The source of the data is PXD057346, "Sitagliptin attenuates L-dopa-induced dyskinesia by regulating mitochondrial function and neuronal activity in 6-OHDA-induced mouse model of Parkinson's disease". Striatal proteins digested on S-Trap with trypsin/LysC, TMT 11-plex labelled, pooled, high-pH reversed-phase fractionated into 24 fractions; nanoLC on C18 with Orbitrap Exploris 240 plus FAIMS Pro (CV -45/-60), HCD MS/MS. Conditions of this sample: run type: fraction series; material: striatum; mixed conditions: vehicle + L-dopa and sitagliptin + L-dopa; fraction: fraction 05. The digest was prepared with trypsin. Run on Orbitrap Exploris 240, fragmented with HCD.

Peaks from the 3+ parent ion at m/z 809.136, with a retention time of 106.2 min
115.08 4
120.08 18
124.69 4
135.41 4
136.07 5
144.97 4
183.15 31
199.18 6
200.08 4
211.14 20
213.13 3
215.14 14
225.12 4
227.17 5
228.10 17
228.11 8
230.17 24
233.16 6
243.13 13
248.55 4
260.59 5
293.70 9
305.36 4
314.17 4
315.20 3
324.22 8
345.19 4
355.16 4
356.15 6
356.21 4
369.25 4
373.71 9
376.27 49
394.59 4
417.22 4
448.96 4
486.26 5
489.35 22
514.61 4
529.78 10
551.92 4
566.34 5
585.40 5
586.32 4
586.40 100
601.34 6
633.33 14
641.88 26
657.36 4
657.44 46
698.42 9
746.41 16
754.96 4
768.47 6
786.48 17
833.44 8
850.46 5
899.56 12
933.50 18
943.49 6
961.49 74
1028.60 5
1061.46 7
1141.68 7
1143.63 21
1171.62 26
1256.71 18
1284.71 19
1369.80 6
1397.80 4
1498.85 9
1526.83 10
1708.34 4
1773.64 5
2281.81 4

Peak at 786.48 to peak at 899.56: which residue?
The separation is 113.08, consistent with leucine or isoleucine (L/I) at residue mass 113.08.

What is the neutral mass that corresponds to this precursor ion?
By the relation M = (m/z − 1.00728) × 3, M is 2424.386 Da.

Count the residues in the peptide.
The peptide has 19 residues.

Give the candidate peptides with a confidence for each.
SREIFLSQPILLELEAPLK(tmt) (99%)

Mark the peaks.
120.08: immonium F, 183.15: int(PI-CO), 199.18: int(IL-CO), 211.14: int(PI), 215.14: int(EI-CO), 225.12: int(EI-H2O), 227.17: int(IL), 230.17: cleaved tag, 243.13: int(EI), 293.70: y3++, 314.17: int(LEA), 324.22: int(PIL), 356.15: b3-NH3, 356.21: int(LLE), 373.71: b6++, 376.27: y1, 417.22: b7++, 486.26: b4, 489.35: y2, 529.78: b9++, 566.34: int(PILLE), 586.32: b10++, 586.40: y3, 633.33: b5, 657.44: y4, 746.41: b6, 768.47: y5-H2O, 786.48: y5, 833.44: b7, 899.56: y6, 933.50: a8, 943.49: b8-H2O, 961.49: b8, 1028.60: y7, 1141.68: y8, 1143.63: a10, 1171.62: b10, 1256.71: a11, 1284.71: b11, 1369.80: a12, 1397.80: b12, 1498.85: a13, 1526.83: b13

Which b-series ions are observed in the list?
b4, b5, b6, b7, b8, b9, b10, b11, b12 and b13.

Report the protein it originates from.
Serine/threonine-protein phosphatase PP1-alpha catalytic subunit (Ppp1ca, P62137), residues 42 to 60; the same sequence is also encoded elsewhere (other genes: 2).

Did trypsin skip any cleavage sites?
The enzyme failed to cut after R2, giving a count of 1.

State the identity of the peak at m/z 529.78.
For m/z 529.78, the assignment is b9++: the first 9 residues (SREIFLSQP), charge 2+.